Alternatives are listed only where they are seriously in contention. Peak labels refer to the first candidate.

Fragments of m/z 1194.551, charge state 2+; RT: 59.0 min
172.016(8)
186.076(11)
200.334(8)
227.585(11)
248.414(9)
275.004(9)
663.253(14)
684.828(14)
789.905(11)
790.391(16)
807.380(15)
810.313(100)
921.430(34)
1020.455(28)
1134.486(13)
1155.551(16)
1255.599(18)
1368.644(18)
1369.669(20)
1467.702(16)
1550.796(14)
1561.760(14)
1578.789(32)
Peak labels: {"y7": 810.313, "y9 +PL": 1020.455, "y10 +N": 1134.486, "y13 +PHV": 1467.702, "b7": 807.380, "b8 +N": 921.430, "b10 +PH": 1155.551, "b12 +VN": 1368.644, "b12^2+": 684.828, "b14 +PL": 1578.789, "b14^2+": 789.905, "b14-17": 1561.760, "a14": 1550.796}
What it could be:
- GNHTLFHNPHVNPLPTGYEDE 90%
Modified residues: none; Chemical formula: C106H150N30O34; Explained intensity: 72%; Backbone bonds with an ion: 6 of 20; Protein: Cytochrome c oxidase subunit 6A1, mitochondrial (COX6A1, P12074); Termini: one end was not made by the enzyme

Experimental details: Source species: Homo sapiens. The peptides come from proteins digested with trypsin. These spectra were measured on Orbitrap Fusion Lumos.